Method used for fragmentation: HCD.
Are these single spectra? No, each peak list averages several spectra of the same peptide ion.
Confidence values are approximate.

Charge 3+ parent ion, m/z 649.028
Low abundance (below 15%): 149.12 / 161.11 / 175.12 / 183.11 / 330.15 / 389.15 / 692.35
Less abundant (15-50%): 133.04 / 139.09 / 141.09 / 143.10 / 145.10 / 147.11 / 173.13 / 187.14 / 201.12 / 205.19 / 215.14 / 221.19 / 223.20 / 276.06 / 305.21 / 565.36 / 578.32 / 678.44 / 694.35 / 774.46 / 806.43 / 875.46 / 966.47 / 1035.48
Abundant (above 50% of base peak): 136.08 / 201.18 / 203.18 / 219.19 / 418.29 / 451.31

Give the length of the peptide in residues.
Number of residues: 11.

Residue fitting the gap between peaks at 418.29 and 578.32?
The observed gap, 160.03, agrees with the residue mass of cysteine (C) with carbamidomethylation, 160.03.

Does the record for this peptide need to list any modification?
Yes, as follows: an iTRAQ 8-plex tag on the N-terminus, carbamidomethylation on C2, carbamidomethylation on C5 and an iTRAQ 8-plex tag on K11.

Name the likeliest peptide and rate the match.
[iTRAQ8plex]-LC[Carbamidomethyl]DLC[Carbamidomethyl]SITLNK[iTRAQ8plex] - 0.99

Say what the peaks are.
418.29: b1, 451.31: y1, 565.36: y2, 133.04: imm(C(cam)), 806.43: b4, 305.21: tag ion, 578.32: b2, 1035.48: b6-H2O, 678.44: y3, 966.47: b5, 389.15: internal C[Carbamidomethyl]DL

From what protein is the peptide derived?
Serine hydroxymethyltransferase 4 (SHM4, O23254), residues 363 to 373.